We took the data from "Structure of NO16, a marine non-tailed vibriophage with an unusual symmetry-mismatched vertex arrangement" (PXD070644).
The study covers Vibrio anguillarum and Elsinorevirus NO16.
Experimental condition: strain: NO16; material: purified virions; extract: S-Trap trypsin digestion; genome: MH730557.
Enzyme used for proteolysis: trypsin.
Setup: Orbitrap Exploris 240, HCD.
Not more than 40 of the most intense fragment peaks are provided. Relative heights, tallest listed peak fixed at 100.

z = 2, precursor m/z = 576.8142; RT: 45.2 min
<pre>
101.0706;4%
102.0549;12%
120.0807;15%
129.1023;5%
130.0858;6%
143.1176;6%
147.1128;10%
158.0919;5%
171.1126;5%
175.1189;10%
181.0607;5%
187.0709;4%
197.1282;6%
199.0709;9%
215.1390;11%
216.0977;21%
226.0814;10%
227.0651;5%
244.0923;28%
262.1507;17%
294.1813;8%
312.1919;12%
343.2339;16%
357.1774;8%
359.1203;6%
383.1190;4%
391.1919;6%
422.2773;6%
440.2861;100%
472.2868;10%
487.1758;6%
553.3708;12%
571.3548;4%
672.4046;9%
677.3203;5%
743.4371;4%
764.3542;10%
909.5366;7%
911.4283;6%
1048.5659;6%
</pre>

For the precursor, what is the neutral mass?
Mass (neutral) 1151.614 Da, computed as (m/z − 1.00728) × 2.

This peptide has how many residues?
10 residues in total.

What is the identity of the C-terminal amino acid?
Lysine (K)

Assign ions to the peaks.
mz,ion
147.1128,y1
343.2339,y3
440.2861,y4
553.3708,y5
909.5366,y8
244.0923,b2
359.1203,b3
487.1758,b4
129.1023,y1-H2O
130.0858,y1-NH3
422.2773,y4-H2O
226.0814,b2-H2O
227.0651,b2-NH3
216.0977,a2
197.1282,int(PV)
294.1813,int(PPV)
357.1774,int(DQI)
101.0706,Imm-Q
102.0549,Imm-E

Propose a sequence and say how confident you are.
NEDQILPPVK
Estimated confidence: 99%